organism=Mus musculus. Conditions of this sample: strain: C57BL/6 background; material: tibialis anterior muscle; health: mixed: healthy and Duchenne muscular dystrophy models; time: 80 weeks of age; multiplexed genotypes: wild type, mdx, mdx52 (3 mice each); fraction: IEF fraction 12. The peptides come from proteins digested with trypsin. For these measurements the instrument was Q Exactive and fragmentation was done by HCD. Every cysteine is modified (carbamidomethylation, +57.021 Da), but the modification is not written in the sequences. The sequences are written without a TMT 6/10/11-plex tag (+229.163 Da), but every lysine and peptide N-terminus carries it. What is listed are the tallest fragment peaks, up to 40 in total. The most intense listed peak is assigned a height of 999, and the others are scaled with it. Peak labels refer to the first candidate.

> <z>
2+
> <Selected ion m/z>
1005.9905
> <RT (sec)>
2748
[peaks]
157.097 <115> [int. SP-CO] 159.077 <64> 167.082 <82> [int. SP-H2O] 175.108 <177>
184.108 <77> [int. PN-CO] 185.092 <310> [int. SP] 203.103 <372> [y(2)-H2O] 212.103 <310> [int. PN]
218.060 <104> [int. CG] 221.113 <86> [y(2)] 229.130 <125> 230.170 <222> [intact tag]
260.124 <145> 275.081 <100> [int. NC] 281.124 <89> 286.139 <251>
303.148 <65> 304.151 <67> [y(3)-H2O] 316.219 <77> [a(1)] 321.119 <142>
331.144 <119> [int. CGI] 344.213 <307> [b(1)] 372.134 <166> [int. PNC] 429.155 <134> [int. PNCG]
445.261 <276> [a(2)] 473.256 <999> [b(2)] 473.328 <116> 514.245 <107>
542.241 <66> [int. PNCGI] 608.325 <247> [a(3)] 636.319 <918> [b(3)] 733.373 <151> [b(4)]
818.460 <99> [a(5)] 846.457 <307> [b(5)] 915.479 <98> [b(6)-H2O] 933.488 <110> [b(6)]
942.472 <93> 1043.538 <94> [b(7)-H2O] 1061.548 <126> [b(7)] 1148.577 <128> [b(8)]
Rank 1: NEYPLSQSPNCGITTT (firm)
Chemical formula: C82[13C]4H136N21[15N]O31S
Cleavages seen: 9 of 15
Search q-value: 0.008
Precursor neutral mass: 2009.966 Da
Specificity: one end was not made by the enzyme